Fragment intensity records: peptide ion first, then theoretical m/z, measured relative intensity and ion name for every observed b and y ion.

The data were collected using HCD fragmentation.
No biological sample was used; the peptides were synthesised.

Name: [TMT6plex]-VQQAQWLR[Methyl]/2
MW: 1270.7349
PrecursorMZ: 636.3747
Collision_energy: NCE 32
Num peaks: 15
189.13 100 y1
302.22 6 y2
329.24 57 b1
457.30 23 b2
472.26 3 y7²⁺
488.30 7 y3
585.36 22 b3
616.36 6 y4
656.39 25 b4
687.39 12 y5
784.45 55 b5
815.45 12 y6
943.51 39 y7
970.53 27 b6
1083.61 20 b7

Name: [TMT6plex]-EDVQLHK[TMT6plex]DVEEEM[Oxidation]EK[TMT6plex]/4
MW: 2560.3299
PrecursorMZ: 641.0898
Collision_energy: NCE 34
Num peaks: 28
326.68 3 y3²⁺
359.21 16 b1
376.28 66 y1
436.93 14 b7³⁺
474.24 98 b2
475.27 97 b8³⁺
476.26 18 b6²⁺
505.32 51 y2
508.29 20 b9³⁺
551.31 26 b10³⁺
573.31 58 b3
594.32 19 b11³⁺
637.34 12 b12³⁺
652.35 9 y3
654.89 6 b7²⁺
701.37 100 b4
712.40 34 b8²⁺
761.94 7 b9²⁺
781.40 10 y4
805.92 5 y9²⁺
814.45 51 b5
826.46 13 b10²⁺
874.45 6 y10²⁺
890.98 8 b11²⁺
910.44 3 y5
951.51 5 b6
955.50 4 b12²⁺
1039.48 6 y6

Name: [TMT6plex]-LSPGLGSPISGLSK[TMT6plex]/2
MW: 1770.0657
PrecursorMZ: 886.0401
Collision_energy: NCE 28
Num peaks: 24
343.25 36 b1
376.28 17 y1
430.29 100 b2
463.31 19 y2
576.39 4 y3
584.36 14 b4
633.41 12 y4
671.40 36 y12²⁺
697.44 42 b5
714.92 16 y13²⁺
720.45 17 y5
754.47 13 b6
841.50 37 b7
930.58 43 y7
1017.61 12 y8
1051.63 10 b9
1074.64 39 y9
1138.67 5 b10
1187.72 7 y10
1244.74 5 y11
1308.77 9 b12
1341.79 57 y12
1395.80 5 b13
1428.83 13 y13

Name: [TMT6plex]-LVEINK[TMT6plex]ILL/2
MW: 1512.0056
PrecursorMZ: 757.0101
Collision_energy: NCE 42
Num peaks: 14
245.19 1 y2
343.25 100 b1
442.32 47 b2
571.37 83 b3
578.38 65 b6²⁺
634.92 29 b7²⁺
684.45 24 b4
691.46 9 b8²⁺
715.53 9 y4
798.49 20 b5
829.57 13 y5
942.65 7 y6
1071.70 7 y7
1170.77 7 y8

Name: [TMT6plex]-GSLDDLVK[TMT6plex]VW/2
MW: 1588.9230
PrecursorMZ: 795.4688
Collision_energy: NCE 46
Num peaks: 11
287.19 10 b1
374.22 13 b2
487.31 6 b3
602.33 25 b4
643.89 3 b8²⁺
661.42 6 y3
717.36 100 b5
760.49 2 y4
830.45 25 b6
873.58 2 y5
929.51 11 b7

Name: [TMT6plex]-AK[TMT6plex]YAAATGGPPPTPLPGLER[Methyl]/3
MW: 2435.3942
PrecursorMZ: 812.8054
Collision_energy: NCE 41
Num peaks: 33
189.13 48 y1
293.17 6 y5²⁺
301.21 8 b1
318.18 4 y2
329.74 8 b2²⁺
411.27 17 b3²⁺
446.79 44 b4²⁺
482.31 60 b5²⁺
488.28 7 y4
497.29 3 y9²⁺
517.82 47 b6²⁺
545.82 16 y10²⁺
568.35 26 b7²⁺
585.34 39 y5
596.86 54 b8²⁺
625.37 100 b9²⁺
658.47 21 b2
673.90 5 b10²⁺
698.42 5 y6
722.42 4 b11²⁺
795.47 44 y7
821.53 13 b3
892.57 17 b4
896.52 10 y8
963.60 17 b5
993.57 37 y9
1034.64 14 b6
1090.63 31 y10
1135.69 4 b7
1187.68 4 y11
1192.71 8 b8
1249.73 17 b9
1301.72 4 y13

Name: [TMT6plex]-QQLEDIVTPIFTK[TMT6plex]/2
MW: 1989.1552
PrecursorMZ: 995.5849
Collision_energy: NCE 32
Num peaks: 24
358.23 37 b1
376.28 32 y1
477.32 32 y2
486.29 37 b2
599.37 25 b3
624.39 42 y3
728.41 28 b4
737.48 3 y4
834.53 98 y5
843.44 100 b5
935.58 53 y6
956.53 51 b6
1034.64 34 y7
1055.59 55 b7
1147.73 37 y8
1156.64 49 b8
1253.69 2 b9
1262.76 16 y9
1366.78 11 b10
1391.80 15 y10
1504.88 10 y11
1513.85 5 b11
1614.89 5 b12
1632.94 9 y12

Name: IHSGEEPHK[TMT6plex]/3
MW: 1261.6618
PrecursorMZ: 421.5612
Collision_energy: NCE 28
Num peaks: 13
251.15 40 b2
257.17 35 y2²⁺
305.70 100 y3²⁺
338.18 8 b3
370.22 5 y4²⁺
376.28 65 y1
463.25 13 y6²⁺
506.77 68 y7²⁺
513.33 26 y2
524.25 3 b5
575.30 9 y8²⁺
610.39 38 y3
653.29 4 b6